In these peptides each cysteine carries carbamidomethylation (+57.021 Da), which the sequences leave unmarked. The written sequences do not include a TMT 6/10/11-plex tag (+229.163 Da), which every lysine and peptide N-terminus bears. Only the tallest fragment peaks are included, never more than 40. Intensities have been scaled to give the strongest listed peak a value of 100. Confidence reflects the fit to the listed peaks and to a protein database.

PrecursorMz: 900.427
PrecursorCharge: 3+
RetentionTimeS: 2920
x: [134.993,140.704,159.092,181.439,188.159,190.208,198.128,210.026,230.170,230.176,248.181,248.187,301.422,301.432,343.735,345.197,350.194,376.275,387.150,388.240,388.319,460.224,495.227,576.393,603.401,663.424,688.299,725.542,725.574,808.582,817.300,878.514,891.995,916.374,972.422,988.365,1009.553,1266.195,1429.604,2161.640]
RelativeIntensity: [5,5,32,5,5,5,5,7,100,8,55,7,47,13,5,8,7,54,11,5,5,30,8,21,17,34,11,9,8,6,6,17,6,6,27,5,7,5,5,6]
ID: DDNGSRDPSSDWEMSQSSIK
Certainty: 0.90
Could also be: n/a
Calculated monoisotopic mass: 2698.2546 Da
From protein: Cell division cycle protein 16 homolog (Cdc16, Q8R349)
Position in protein: 110-129
Organism: Mus musculus
Order not fixed by the main ion series: N3-D7, P8-D11, W12-E13, S15-Q16, S18-I19
Fragment annotation: 376.275: y1; 576.393: y3; 663.424: y4; 878.514: y6; 1009.553: y7; 345.197: b1; 460.224: b2; 495.227: b7 2+; 688.299: b11 2+; 972.422: b7-NH3; 387.150: DPSS internal; 159.092: Imm-W; 230.170: whole tag

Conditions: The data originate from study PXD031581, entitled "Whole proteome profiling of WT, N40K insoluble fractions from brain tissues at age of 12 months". The material is from Mus musculus. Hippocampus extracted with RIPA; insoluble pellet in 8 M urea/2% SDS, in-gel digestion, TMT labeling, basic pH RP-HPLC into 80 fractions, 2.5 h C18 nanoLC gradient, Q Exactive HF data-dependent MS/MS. The sample: run type: fraction series; material: hippocampus; time: 12 months of age; extract: RIPA-insoluble fraction (8 M urea, 2% SDS); tmt mix: wild type and N40K transgenic; fraction: 25. The protease used was trypsin. MS2 spectra: HCD, acquired on Q Exactive HF.